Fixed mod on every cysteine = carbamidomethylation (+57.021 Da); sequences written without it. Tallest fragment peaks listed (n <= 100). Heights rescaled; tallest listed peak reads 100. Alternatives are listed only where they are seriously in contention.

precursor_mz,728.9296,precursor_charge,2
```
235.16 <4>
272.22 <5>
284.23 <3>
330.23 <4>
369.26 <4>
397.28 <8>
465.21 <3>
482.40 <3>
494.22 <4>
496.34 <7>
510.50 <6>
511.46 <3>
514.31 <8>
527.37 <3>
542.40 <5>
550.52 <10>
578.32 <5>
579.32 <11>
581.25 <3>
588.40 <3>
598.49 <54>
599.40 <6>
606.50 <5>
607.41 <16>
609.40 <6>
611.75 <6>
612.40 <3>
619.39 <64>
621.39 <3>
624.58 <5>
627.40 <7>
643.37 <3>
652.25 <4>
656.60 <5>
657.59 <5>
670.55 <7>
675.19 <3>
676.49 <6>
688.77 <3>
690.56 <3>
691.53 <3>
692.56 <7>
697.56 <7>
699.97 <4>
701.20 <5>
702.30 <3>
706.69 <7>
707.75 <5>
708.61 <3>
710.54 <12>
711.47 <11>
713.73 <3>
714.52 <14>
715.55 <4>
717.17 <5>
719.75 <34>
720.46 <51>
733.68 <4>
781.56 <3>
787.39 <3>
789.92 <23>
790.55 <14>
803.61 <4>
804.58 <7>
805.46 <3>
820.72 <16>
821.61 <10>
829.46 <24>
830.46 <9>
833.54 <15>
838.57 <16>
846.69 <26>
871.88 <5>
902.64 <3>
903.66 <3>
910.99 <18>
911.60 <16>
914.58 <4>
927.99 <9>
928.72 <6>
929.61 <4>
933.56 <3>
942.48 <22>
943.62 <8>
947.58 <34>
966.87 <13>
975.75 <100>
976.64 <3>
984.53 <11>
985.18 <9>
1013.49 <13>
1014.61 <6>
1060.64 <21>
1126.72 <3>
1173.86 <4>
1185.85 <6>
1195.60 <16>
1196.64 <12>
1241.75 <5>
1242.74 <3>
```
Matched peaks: 619.39 = y5, 720.46 = y6, 947.58 = y8, 719.75 = precursor-H2O^2, 1060.64 = y9, 838.57 = b8, 607.41 = b6-NH3, 833.54 = y7, 397.28 = b4, 510.50 = b5, 1185.85 = b11, 272.22 = y2, 624.58 = b6, 606.50 = b6-H2O, 369.26 = a4, 482.40 = a5, 284.23 = b3, 511.46 = b5 13C
Shortlist:
1. IGIILNLTPSYPR (firm, 99%)
Chemical formula: C68H113N17O18
Calculated mass: 1455.8449 Da
Precursor mass error: -0.2 ppm
Protein match: 6-phospho-beta-glucosidase GmuD (gmuD, O05508)
Residues: 221-233
Organism: Bacillus subtilis
Order not fixed by the main ion series: I1-I3, P9-Y11, P12-R13

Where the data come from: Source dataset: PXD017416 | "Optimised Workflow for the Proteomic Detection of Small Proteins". Origin (species): Bacillus subtilis subsp. subtilis str. 168. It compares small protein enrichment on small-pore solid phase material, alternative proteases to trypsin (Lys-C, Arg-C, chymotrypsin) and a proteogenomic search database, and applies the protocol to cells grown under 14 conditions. Experimental condition: strain: 168 trp+; material: cells; extract: trypsin digest; method: LTQ Orbitrap Elite, CID. Digestion enzyme: trypsin. Tandem mass spectra were obtained by CID. MS2 resolution: low (0.5 m/z tolerance).